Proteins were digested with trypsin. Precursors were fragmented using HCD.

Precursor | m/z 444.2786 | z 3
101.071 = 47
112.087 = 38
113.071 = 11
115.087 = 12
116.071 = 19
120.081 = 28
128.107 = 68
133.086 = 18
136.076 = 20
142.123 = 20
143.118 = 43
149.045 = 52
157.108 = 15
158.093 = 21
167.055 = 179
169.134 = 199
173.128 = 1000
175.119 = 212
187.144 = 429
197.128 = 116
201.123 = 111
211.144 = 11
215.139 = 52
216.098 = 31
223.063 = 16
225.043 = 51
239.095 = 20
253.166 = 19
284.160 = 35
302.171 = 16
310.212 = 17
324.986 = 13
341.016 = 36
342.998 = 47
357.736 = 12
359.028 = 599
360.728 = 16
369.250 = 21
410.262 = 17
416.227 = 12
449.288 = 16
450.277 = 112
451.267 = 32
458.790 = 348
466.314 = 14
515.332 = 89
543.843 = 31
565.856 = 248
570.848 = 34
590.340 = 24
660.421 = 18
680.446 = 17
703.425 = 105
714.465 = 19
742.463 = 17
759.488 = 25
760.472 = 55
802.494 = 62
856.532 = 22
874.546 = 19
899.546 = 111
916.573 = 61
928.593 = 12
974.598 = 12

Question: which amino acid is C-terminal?
It is arginine (R).

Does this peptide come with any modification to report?
No, nothing to report.

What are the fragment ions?
y1 175.12 | y3 451.27 | y5++ 360.73 | y6++ 410.26 | y7 916.57 | y7++ 458.79 | y8++ 515.33 | y9++ 565.86 | b2 201.12 | b3 302.17 | y1-H2O 157.11 | y1-NH3 158.09 | y4-NH3 590.34 | y5-NH3 703.43 | y6-NH3 802.49 | y7-NH3 899.55 | y7-NH3++ 450.28 | b3-H2O 284.16 | a2 173.13 | int. PV-CO 169.13 | int. LT-CO 187.14 | int. PV 197.13 | int. LP 211.14 | int. LT 215.14 | int. LPV 310.21 | int. PVLR 466.31 | int. PVLRYL 742.46 | imm R-NH3 112.09 | imm Y 136.08

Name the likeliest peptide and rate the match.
{"SLTLPVLRYLR": "99%"}

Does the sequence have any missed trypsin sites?
Yes, 1: after R8.

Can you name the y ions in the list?
y1, y3, y5, y6, y7, y8 and y9.